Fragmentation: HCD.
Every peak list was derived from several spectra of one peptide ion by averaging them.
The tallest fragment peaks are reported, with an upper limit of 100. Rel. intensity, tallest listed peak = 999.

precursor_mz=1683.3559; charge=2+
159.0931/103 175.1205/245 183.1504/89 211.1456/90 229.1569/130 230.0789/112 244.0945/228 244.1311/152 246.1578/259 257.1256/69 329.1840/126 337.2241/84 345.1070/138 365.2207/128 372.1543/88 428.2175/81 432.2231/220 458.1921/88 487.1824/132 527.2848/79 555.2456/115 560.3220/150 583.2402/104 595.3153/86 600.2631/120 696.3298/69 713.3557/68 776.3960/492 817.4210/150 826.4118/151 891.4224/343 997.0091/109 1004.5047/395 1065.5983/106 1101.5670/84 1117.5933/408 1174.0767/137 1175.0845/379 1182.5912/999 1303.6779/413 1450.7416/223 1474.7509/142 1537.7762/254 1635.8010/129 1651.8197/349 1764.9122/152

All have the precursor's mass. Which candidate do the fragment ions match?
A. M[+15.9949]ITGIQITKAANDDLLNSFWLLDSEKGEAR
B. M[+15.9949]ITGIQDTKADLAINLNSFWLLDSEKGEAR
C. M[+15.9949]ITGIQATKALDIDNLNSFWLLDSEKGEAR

(A)
b and y ions that find a matching peak: 15 for A, 13 for B and 13 for C.

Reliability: 99%
Peaks accounted for:
| m/z | ion |
|---|---|
| 175.1205 | y1 |
| 246.1578 | y2 |
| 432.2231 | y4 |
| 560.3220 | y5 |
| 776.3960 | y7 |
| 891.4224 | y8 |
| 1004.5047 | y9 |
| 1117.5933 | y10 |
| 1303.6779 | y11 |
| 1450.7416 | y12 |
| 1537.7762 | y13 |
| 1651.8197 | y14 |
| 1764.9122 | y15 |
| 997.0091 | y17(2+) |
| 1182.5912 | y21(2+) |
| 1174.0767 | y21-17(2+) |
| 230.0789 | int ND |
| 257.1256 | int AAN |
| 345.1070 | int NDD |
| 372.1543 | int AAND |
| 458.1921 | int NDDL |
| 159.0931 | immonium W |